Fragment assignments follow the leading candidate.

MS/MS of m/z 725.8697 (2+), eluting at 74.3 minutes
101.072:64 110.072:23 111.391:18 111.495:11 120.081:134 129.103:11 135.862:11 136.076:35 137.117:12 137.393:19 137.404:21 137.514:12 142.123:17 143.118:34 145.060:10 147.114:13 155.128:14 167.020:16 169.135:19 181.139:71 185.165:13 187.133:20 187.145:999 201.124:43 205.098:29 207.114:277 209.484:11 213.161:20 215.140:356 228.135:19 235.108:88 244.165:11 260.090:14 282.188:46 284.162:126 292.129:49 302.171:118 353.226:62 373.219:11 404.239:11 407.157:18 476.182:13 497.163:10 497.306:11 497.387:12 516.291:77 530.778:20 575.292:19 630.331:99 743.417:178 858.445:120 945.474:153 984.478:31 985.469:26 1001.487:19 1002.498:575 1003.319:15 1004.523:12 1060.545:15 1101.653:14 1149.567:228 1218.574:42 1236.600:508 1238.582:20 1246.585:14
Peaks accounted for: a2 = 187.145 | y9 = 1002.498 | y11 = 1236.600 | b2 = 215.140 | internal-SF-CO = 207.114 | y10 = 1149.567 | y6 = 743.417 | y8 = 945.474 | imm. F = 120.081 | b3-H2O = 284.162 | y7 = 858.445 | b3 = 302.171 | y5 = 630.331 | internal-SF = 235.108 | y4 = 516.291 | y1 = 181.139 | y3 = 353.226 | internal-SFG = 292.129 | y2 = 282.188 | internal-LS = 201.124 | imm. Y = 136.076 | internal-FG = 205.098 | y9-NH3 = 985.469 | y10 2+ = 575.292 | internal-LN = 228.135 | internal-FGSD = 407.157 | internal-GSD = 260.090 | internal-GS = 145.060
Likeliest peptide: TLSFGSDLNYATR[+6.0201] (confidence 0.99)
Mass error: +3.7 ppm
Share of listed intensity explained: 87%
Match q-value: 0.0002
Source protein: Eukaryotic translation initiation factor 3 subunit A (EIF3A, Q14152)
Position in protein: 490-502
Taxon: Homo sapiens
Order taken from the database: T1-L2

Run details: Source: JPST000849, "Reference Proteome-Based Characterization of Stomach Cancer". Source species: Homo sapiens. Gastric cancer cell lysates mixed with a heavy SILAC-labelled reference proteome, digested, peptides fractionated, and fractions analysed by LC-MS/MS on a Q Exactive. Sample conditions: strain: SNU-16; material: cells; health: stomach cancer; fraction: fraction 6. Proteins were digested with trypsin. Precursors were fragmented using HCD; instrument: Q Exactive.